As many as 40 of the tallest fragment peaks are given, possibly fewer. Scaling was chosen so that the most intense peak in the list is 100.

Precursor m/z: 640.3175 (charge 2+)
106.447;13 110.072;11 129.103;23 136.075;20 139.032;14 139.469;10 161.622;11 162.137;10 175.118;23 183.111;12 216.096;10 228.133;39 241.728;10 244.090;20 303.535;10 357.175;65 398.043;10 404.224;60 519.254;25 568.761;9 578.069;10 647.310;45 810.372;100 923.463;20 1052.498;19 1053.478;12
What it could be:
1. INELYQDQTR, 0.99
Modifications: none
Formula: C54H86N16O20
Calculated monoisotopic mass: 1278.6204 Da
Matched intensity: 73%
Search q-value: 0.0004
Measured neutral mass: 1278.620 Da
Order taken from the database: I1-N2, Q8-T9
Assignments: 136.075 (immonium Y); 175.118 (y1); 216.096 (internal-NE-28); 228.133 (b2); 244.090 (internal-NE); 357.175 (b3); 404.224 (y3); 519.254 (y4); 647.310 (y5); 810.372 (y6); 923.463 (y7); 1052.498 (y8)

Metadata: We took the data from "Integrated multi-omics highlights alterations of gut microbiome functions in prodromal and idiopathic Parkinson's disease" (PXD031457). Recorded for this sample: organism: human gut metagenome; material: feces. Digestion of the proteins employed trypsin. Analysis was carried out on Q Exactive HF.